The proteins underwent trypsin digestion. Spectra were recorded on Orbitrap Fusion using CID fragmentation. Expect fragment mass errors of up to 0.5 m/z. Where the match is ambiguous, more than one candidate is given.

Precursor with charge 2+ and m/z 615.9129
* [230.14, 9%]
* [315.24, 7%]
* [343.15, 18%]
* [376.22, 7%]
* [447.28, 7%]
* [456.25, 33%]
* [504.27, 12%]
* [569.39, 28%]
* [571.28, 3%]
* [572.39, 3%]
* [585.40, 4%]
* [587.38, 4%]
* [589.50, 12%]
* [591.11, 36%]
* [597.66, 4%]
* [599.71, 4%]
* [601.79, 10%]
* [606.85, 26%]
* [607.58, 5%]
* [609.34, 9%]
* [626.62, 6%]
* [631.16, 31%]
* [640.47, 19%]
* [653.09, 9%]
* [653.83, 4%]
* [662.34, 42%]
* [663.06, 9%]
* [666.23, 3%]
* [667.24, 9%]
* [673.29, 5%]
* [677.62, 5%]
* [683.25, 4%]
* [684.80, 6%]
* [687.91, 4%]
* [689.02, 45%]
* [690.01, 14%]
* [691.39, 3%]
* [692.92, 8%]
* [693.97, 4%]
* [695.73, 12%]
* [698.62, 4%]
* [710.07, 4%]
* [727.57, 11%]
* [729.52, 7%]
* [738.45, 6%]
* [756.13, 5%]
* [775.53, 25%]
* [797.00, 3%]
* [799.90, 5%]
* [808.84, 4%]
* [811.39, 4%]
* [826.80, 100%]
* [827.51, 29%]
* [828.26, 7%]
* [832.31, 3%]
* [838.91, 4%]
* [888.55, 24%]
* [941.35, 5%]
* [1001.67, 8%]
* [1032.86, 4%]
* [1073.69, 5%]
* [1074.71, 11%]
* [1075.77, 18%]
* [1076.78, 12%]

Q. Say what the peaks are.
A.
m/z 376.22: y1+ +K[TMT6plex]
m/z 447.28: y2+ +A
m/z 504.27: y3+ +G
m/z 591.11: y4+ +S
m/z 662.34: y5+ +A
m/z 775.53: y6+ +L
m/z 888.55: y7+ +L
m/z 343.15: b1+ +[TMT6plex]-L
m/z 456.25: b2+ +L
m/z 569.39: b3+ +L
m/z 640.47: b4+ +A
m/z 727.57: b5+ +S
m/z 315.24: a1+
m/z 827.51: a7+
m/z 606.85: precursor-H2O++

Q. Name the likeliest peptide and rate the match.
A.
  [TMT6plex]-LLLASGAK[TMT6plex] 0.99

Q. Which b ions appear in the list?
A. b1, b2, b3, b4 and b5.

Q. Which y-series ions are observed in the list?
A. y1, y2, y3, y4, y5, y6 and y7.

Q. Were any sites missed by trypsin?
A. No missed sites.

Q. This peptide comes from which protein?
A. Ankyrin repeat domain-containing protein 29 (ANKRD29, Q8N6D5), residues 163 to 170.